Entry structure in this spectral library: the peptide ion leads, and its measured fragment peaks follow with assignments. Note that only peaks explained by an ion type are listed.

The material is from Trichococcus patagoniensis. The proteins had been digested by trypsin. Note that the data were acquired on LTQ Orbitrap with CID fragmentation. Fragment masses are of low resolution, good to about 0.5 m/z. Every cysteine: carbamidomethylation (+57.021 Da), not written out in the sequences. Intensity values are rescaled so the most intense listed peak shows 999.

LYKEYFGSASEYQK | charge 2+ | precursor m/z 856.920
  mass = 275.06; intensity = 35; ann = y2
  mass = 438.21; intensity = 38; ann = y3
  mass = 516.13; intensity = 64; ann = b4-H2O
  mass = 534.20; intensity = 262; ann = b4
  mass = 654.26; intensity = 139; ann = y5
  mass = 697.08; intensity = 199; ann = b5
  mass = 718.92; intensity = 999; ann = y12 2+
  mass = 725.14; intensity = 176; ann = y6
  mass = 800.18; intensity = 176; ann = y13 2+
  mass = 812.30; intensity = 109; ann = y7
  mass = 813.31; intensity = 46; ann = y7 isotope
  mass = 826.29; intensity = 53; ann = b6-H2O
  mass = 844.23; intensity = 317; ann = b6
  mass = 845.27; intensity = 39; ann = b6 isotope
  mass = 847.79; intensity = 175; ann = p-H2O 2+
  mass = 869.29; intensity = 628; ann = y8
  mass = 870.25; intensity = 80; ann = y8 isotope
  mass = 901.25; intensity = 43; ann = b7
  mass = 970.24; intensity = 50; ann = b8-H2O
  mass = 988.40; intensity = 119; ann = b8
  mass = 1016.20; intensity = 867; ann = y9
  mass = 1017.17; intensity = 129; ann = y9 isotope
  mass = 1059.29; intensity = 177; ann = b9
  mass = 1146.20; intensity = 101; ann = b10
  mass = 1147.39; intensity = 40; ann = b10 isotope
  mass = 1161.34; intensity = 37; ann = y10-H2O
  mass = 1162.40; intensity = 68; ann = y10-NH3
  mass = 1179.04; intensity = 718; ann = y10
  mass = 1257.31; intensity = 61; ann = b11-H2O
  mass = 1275.33; intensity = 223; ann = b11
  mass = 1290.35; intensity = 158; ann = y11-H2O
  mass = 1308.31; intensity = 776; ann = y11
  mass = 1309.37; intensity = 206; ann = y11 isotope
  mass = 1436.45; intensity = 98; ann = y12
  mass = 1548.52; intensity = 47; ann = b13-H2O
  mass = 1566.34; intensity = 158; ann = b13
Est. probability: 0.99

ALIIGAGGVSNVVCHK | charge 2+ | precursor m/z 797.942
  mass = 298.17; intensity = 123; ann = b3
  mass = 425.98; intensity = 258; ann = y3-H2O
  mass = 444.25; intensity = 293; ann = y3
  mass = 511.06; intensity = 94; ann = a6
  mass = 539.05; intensity = 237; ann = b6
  mass = 543.30; intensity = 177; ann = y4
  mass = 544.26; intensity = 85; ann = y4 isotope
  mass = 567.98; intensity = 75; ann = a7
  mass = 592.78; intensity = 379; ann = y12 2+
  mass = 642.04; intensity = 189; ann = y5
  mass = 649.48; intensity = 999; ann = y13 2+
  mass = 705.65; intensity = 269; ann = y14 2+
  mass = 734.19; intensity = 150; ann = b9-H2O
  mass = 752.13; intensity = 256; ann = b9
  mass = 756.27; intensity = 137; ann = y6
  mass = 788.66; intensity = 175; ann = p-H2O 2+
  mass = 843.26; intensity = 697; ann = y7
  mass = 844.28; intensity = 272; ann = y7 isotope
  mass = 942.27; intensity = 136; ann = y8
  mass = 999.32; intensity = 430; ann = y9
  mass = 1000.39; intensity = 217; ann = y9 isotope
  mass = 1035.35; intensity = 77; ann = b12-NH3
  mass = 1052.39; intensity = 179; ann = b12
  mass = 1053.25; intensity = 95; ann = b12 isotope
  mass = 1056.36; intensity = 996; ann = y10
  mass = 1057.36; intensity = 498; ann = y10 isotope
  mass = 1110.38; intensity = 110; ann = y11-NH3
  mass = 1127.40; intensity = 252; ann = y11
  mass = 1184.42; intensity = 740; ann = y12
  mass = 1297.40; intensity = 333; ann = y13
  mass = 1298.43; intensity = 158; ann = y13 isotope
Est. probability: 0.99

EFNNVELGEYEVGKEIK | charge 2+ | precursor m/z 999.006
  mass = 487.14; intensity = 67; ann = b4-H2O
  mass = 574.25; intensity = 159; ann = y5
  mass = 586.18; intensity = 364; ann = b5-H2O
  mass = 604.25; intensity = 91; ann = b5
  mass = 673.33; intensity = 173; ann = y6
  mass = 733.17; intensity = 82; ann = b6
  mass = 802.40; intensity = 144; ann = y7
  mass = 829.20; intensity = 142; ann = b7-NH3
  mass = 846.20; intensity = 92; ann = b7
  mass = 861.08; intensity = 315; ann = y15 2+
  mass = 869.39; intensity = 57; ann = b15 2+
  mass = 885.12; intensity = 58; ann = b8-H2O
  mass = 934.32; intensity = 91; ann = y16 2+
  mass = 965.33; intensity = 257; ann = y8
  mass = 966.42; intensity = 65; ann = y8 isotope
  mass = 989.75; intensity = 983; ann = p-H2O 2+
  mass = 1015.16; intensity = 51; ann = b9-NH3
  mass = 1032.38; intensity = 66; ann = b9
  mass = 1094.28; intensity = 101; ann = y9
  mass = 1095.40; intensity = 62; ann = y9 isotope
  mass = 1133.27; intensity = 48; ann = y10-H2O
  mass = 1134.37; intensity = 54; ann = y10-NH3
  mass = 1151.42; intensity = 999; ann = y10
  mass = 1152.53; intensity = 358; ann = y10 isotope
  mass = 1264.53; intensity = 563; ann = y11
  mass = 1265.51; intensity = 267; ann = y11 isotope
  mass = 1324.19; intensity = 95; ann = b11
  mass = 1375.50; intensity = 108; ann = y12-H2O
  mass = 1376.49; intensity = 111; ann = y12-NH3
  mass = 1393.49; intensity = 843; ann = y12
  mass = 1394.44; intensity = 473; ann = y12 isotope
  mass = 1406.51; intensity = 74; ann = b12-NH3
  mass = 1423.41; intensity = 120; ann = b12
  mass = 1492.38; intensity = 95; ann = y13
  mass = 1719.46; intensity = 83; ann = b15-H2O
  mass = 1720.57; intensity = 129; ann = y15 or b15-NH3
  mass = 1737.60; intensity = 140; ann = b15
  mass = 1738.64; intensity = 170; ann = b15 isotope
Est. probability: 0.99

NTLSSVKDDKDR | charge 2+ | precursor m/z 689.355
  mass = 215.95; intensity = 53; ann = b2
  mass = 416.04; intensity = 45; ann = b4
  mass = 418.41; intensity = 147; ann = y3
  mass = 525.53; intensity = 102; ann = y9 2+
  mass = 533.25; intensity = 225; ann = y4
  mass = 581.78; intensity = 303; ann = y10 2+
  mass = 632.24; intensity = 59; ann = y11 2+
  mass = 648.37; intensity = 172; ann = y5
  mass = 680.67; intensity = 999; ann = p-H2O 2+
  mass = 776.29; intensity = 249; ann = y6
  mass = 777.36; intensity = 84; ann = y6 isotope
  mass = 845.24; intensity = 75; ann = b8
  mass = 875.34; intensity = 122; ann = y7
  mass = 876.28; intensity = 42; ann = y7 isotope
  mass = 960.35; intensity = 216; ann = b9
  mass = 962.35; intensity = 201; ann = y8
  mass = 1032.54; intensity = 49; ann = y9-NH3
  mass = 1049.34; intensity = 421; ann = y9
  mass = 1203.62; intensity = 272; ann = b11
Est. probability: 0.99